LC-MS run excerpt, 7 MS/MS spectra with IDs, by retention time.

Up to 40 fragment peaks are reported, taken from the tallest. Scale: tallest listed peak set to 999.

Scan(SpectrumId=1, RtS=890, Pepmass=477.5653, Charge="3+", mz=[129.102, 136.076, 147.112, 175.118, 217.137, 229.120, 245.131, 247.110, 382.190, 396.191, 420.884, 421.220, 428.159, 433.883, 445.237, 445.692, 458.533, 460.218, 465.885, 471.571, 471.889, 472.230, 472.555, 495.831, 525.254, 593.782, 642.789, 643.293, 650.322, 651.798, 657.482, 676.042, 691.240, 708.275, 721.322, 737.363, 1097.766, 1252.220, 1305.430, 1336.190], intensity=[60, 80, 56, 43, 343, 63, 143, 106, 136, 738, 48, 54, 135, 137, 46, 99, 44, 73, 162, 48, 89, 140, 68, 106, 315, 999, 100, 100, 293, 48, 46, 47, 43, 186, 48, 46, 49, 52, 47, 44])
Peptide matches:
- MLHARC[Carbamidomethyl]C[Carbamidomethyl]LNQK [90%]
Modified residues: carbamidomethylation on C6 and carbamidomethylation on C7
Calculated mass: 1429.6741 Da
Bonds covered: 4 of 10
Precursor neutral mass: 1429.674 Da
Fragment ions: 129.102 is y1-H2O, 147.112 is y1, 217.137 is a2, 245.131 is b2, 382.190 is b3, 396.191 is y9^3+, 433.883 is y10^3+, 471.889 is precursor-NH3^3+, 525.254 is y8^2+, 593.782 is y9^2+, 642.789 is b10^2+, 643.293 is b10^2+ 13C, 650.322 is y10^2+

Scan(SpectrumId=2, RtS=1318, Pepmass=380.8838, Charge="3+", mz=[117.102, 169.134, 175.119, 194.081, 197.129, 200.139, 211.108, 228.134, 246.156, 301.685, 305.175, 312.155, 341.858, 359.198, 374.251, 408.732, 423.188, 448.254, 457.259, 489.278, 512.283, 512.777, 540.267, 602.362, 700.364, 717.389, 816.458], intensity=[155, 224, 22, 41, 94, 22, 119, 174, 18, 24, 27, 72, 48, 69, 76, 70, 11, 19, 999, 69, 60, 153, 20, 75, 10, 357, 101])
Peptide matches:
- VQPVDLDKAR [99%]
Modified residues: none
Calculated mass: 1139.6299 Da
Bonds covered: 8 of 9
Precursor neutral mass: 1139.630 Da
Fragment ions: 169.134 is int. PV-CO, 175.119 is y1, 197.129 is int. PV, 200.139 is a2, 211.108 is b2-NH3, 228.134 is b2, 246.156 is y2, 301.685 is y5^2+, 305.175 is y8^3+, 312.155 is int. PVD, 359.198 is y6^2+, 374.251 is y3, 408.732 is y7^2+, 457.259 is y8^2+, 489.278 is y4, 512.283 is y9-H2O^2+, 512.777 is y9-NH3^2+, 540.267 is int. PVDLD, 602.362 is y5, 700.364 is y6-NH3, 717.389 is y6, 816.458 is y7

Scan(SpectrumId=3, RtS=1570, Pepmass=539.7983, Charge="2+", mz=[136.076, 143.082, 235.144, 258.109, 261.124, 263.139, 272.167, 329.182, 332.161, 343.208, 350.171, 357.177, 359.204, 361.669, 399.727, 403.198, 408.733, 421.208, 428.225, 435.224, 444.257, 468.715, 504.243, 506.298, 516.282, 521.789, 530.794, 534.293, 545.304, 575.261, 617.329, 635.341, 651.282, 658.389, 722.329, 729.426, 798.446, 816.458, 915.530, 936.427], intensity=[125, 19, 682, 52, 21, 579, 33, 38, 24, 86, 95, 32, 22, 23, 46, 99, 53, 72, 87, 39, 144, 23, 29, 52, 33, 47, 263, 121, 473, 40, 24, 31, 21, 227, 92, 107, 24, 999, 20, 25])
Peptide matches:
- YVSALTTPAR [99%]
Modified residues: none
Calculated mass: 1077.5819 Da
Bonds covered: 7 of 9
Precursor neutral mass: 1077.582 Da
Fragment ions: 136.076 is immonium Y, 235.144 is a2, 263.139 is b2, 332.161 is b3-H2O, 343.208 is y3, 350.171 is b3, 399.727 is y8-H2O^2+, 403.198 is b4-H2O, 408.733 is y8^2+, 421.208 is b4, 444.257 is y4, 506.298 is a5, 516.282 is b5-H2O, 530.794 is precursor-H2O^2+, 534.293 is b5, 545.304 is y5, 617.329 is b6-H2O, 635.341 is b6, 658.389 is y6, 729.426 is y7, 798.446 is y8-H2O, 816.458 is y8, 915.530 is y9

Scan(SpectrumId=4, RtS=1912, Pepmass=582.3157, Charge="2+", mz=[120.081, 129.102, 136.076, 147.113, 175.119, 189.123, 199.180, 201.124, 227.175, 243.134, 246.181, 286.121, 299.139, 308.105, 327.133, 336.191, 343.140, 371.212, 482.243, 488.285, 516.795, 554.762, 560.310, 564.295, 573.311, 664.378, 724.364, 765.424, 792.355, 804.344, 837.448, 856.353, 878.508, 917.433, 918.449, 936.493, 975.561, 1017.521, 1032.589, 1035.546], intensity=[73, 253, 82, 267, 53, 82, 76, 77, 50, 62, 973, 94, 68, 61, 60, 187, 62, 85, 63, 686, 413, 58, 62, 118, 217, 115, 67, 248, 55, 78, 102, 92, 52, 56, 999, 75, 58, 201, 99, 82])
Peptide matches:
- MGPLTFRDVK [99%]
Modified residues: none
Calculated mass: 1162.6169 Da
Bonds covered: 7 of 9
Precursor neutral mass: 1162.617 Da
Fragment ions: 120.081 is immonium F, 129.102 is y1-H2O, 147.113 is y1, 246.181 is y2, 286.121 is b3, 482.243 is b5-H2O, 488.285 is y8^2+, 516.795 is y9^2+, 573.311 is precursor-H2O^2+, 664.378 is y5, 765.424 is y6, 878.508 is y7, 918.449 is b8, 975.561 is y8, 1017.521 is b9, 1032.589 is y9

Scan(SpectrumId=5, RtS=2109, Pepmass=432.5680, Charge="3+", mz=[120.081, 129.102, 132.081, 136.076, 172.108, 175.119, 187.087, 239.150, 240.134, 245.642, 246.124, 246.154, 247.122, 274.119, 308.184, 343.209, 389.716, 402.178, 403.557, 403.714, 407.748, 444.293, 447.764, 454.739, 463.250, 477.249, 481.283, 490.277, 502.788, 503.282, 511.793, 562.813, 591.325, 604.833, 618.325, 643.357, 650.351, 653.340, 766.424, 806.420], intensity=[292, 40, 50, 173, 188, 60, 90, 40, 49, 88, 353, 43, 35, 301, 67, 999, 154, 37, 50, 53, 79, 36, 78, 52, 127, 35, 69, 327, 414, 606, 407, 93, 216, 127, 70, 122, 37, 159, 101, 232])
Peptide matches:
- SWQKLYFPAR [99%]
Modified residues: none
Calculated mass: 1294.6822 Da
Bonds covered: 9 of 9
Precursor neutral mass: 1294.682 Da
Fragment ions: 120.081 is immonium F, 136.076 is immonium Y, 172.108 is y3^2+, 175.119 is y1, 245.642 is y4^2+, 246.124 is a2, 246.154 is y2, 274.119 is b2, 343.209 is y3, 402.178 is b3, 403.557 is y9^3+, 403.714 is b6^2+, 447.764 is y7^2+, 477.249 is b7^2+, 490.277 is y4, 503.282 is y8-NH3^2+, 511.793 is y8^2+, 604.833 is y9^2+, 643.357 is b5, 653.340 is y5, 766.424 is y6, 806.420 is b6

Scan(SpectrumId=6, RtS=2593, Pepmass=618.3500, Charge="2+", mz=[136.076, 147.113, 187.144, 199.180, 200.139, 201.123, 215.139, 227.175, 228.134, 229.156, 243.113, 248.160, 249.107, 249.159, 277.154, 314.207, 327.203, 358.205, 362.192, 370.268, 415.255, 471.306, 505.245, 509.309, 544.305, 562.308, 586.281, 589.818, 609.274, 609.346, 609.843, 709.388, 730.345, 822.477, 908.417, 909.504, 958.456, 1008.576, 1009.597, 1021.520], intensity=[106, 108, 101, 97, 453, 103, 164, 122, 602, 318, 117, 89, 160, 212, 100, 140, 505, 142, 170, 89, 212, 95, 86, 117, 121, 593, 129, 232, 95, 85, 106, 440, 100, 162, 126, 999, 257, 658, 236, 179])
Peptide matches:
- NLVSLGYQLTK [90%]
Modified residues: none
Calculated mass: 1234.6921 Da
Bonds covered: 6 of 10
Precursor neutral mass: 1234.685 Da
Fragment ions: 136.076 is immonium Y, 147.113 is y1, 187.144 is int. LT-CO, 200.139 is a2, 201.123 is int. SL, 215.139 is int. LT, 228.134 is b2, 248.160 is y2, 327.203 is b3, 509.309 is b5-H2O, 609.346 is precursor-H2O^2+, 609.843 is precursor-NH3^2+, 709.388 is y6, 822.477 is y7, 909.504 is y8, 1008.576 is y9

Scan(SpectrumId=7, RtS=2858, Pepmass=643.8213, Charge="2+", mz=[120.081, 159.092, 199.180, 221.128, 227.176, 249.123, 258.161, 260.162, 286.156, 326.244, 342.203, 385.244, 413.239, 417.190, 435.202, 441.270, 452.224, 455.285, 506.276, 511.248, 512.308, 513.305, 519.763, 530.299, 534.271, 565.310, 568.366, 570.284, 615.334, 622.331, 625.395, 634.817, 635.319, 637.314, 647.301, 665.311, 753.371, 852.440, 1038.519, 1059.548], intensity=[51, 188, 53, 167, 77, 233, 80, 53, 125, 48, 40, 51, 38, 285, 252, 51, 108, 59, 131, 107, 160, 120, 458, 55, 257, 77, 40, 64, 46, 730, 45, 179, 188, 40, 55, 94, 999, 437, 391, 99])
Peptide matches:
- FTWVMGLNYR [99%]
Modified residues: none
Calculated mass: 1285.6278 Da
Bonds covered: 7 of 9
Precursor neutral mass: 1285.628 Da
Fragment ions: 120.081 is immonium F, 159.092 is immonium W, 221.128 is a2, 249.123 is b2, 258.161 is int. WV-CO, 286.156 is int. WV, 417.190 is b3-H2O, 435.202 is b3, 452.224 is y3, 506.276 is a4, 511.248 is y8-NH3^2+, 519.763 is y8^2+, 534.271 is b4, 565.310 is y4, 570.284 is y9^2+, 622.331 is y5, 634.817 is precursor-H2O^2+, 635.319 is precursor-H2O^2+ 13C, 637.314 is a5, 647.301 is b5-H2O, 665.311 is b5, 753.371 is y6, 852.440 is y7, 1038.519 is y8

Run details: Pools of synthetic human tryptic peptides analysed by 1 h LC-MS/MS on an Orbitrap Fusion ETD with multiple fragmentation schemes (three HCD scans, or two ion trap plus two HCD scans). Sample details: run type: standard. Fragmentation by HCD. No biological sample was used; the peptides were synthesised.